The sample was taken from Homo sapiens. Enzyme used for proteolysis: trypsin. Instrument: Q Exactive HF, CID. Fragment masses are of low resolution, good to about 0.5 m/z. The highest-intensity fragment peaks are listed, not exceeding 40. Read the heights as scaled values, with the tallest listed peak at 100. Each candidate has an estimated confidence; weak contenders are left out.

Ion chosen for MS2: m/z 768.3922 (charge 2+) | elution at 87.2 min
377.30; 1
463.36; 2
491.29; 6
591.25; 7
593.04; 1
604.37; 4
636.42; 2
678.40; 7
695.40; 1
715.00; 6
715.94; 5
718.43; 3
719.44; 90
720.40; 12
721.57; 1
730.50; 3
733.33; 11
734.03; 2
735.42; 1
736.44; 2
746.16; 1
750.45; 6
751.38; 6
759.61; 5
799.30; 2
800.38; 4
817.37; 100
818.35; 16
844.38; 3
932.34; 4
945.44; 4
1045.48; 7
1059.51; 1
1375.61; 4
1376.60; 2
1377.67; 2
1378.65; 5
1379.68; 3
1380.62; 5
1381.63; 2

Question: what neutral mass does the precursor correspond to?
The neutral mass is 1534.770 Da, from (m/z − 1.00728) × 2.

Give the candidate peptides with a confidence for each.
1. (tmtpro)-WLDPENSTNR 99%

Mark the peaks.
463.36: a1+
491.29: b1+
591.25: y5+
604.37: b2+
719.44: b3+
759.61: p-H2O++
800.38: y7-NH3+
817.37: y7+
818.35: y7+ iso1
932.34: y8+
945.44: b5+
1045.48: y9+
1059.51: b6+